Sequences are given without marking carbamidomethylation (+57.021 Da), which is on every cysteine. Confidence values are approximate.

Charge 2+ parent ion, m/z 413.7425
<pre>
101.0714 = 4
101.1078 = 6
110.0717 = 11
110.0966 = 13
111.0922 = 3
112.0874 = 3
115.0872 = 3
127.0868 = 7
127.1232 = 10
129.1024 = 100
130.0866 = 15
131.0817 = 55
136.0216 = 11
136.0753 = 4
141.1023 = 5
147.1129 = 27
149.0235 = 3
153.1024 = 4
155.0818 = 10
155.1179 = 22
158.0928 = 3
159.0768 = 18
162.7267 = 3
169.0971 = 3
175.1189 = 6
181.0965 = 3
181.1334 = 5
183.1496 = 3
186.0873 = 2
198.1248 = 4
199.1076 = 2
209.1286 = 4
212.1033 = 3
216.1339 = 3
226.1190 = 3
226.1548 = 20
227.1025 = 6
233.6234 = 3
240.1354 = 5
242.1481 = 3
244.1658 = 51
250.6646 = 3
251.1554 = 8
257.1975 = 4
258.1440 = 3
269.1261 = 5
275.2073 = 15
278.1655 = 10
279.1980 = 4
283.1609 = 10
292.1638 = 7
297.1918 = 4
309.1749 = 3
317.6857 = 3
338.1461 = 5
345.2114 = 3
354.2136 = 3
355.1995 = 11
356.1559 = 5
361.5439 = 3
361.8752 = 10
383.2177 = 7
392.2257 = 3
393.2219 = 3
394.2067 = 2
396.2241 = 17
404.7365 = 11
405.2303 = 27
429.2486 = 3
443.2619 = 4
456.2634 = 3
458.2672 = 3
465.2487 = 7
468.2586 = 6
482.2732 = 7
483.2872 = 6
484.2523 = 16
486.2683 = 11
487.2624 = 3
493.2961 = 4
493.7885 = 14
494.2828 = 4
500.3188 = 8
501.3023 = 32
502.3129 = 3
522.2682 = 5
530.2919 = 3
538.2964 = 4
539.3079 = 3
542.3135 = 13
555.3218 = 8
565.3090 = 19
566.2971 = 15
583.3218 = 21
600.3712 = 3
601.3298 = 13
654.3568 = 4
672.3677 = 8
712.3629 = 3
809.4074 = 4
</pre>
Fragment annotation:
101.1078,immonium K
127.1232,a1
129.1024,y1-H2O
130.0866,y1-NH3
147.1129,y1
155.1179,b1
169.0971,b4-NH3^2
186.0873,internal-AGG
209.1286,b2-NH3
226.1548,b2
244.1658,y2
283.1609,b7-H2O^2
292.1638,b7^2
297.1918,b3
345.2114,y3
354.2136,b4
393.2219,b5-H2O
394.2067,b5-NH3
404.7365,parent-H2O^2
405.2303,parent-NH3^2
465.2487,b6-NH3
482.2732,b6
530.2919,y6
555.3218,a7
565.3090,b7-H2O
566.2971,b7-NH3
583.3218,b7
601.3298,y7
654.3568,y8-H2O
672.3677,y8
Peptide matches:
- (+26.02)-KAAGGATPK (90%)
Calculated monoisotopic mass: 825.4709 Da
Error: -0.5 ppm
Intensity explained: 48%
Bond coverage: 7 of 8
Protein match: Histone H1.2 (H1-2, P16403)
Protein positions: 140-148
Precursor neutral mass: 825.470 Da
Order not fixed by the main ion series: G5-A6

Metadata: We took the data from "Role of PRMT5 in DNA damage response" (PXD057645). Source organism: Homo sapiens. Protein cleavage by trypsin. Acquired on Orbitrap Exploris 240 with HCD.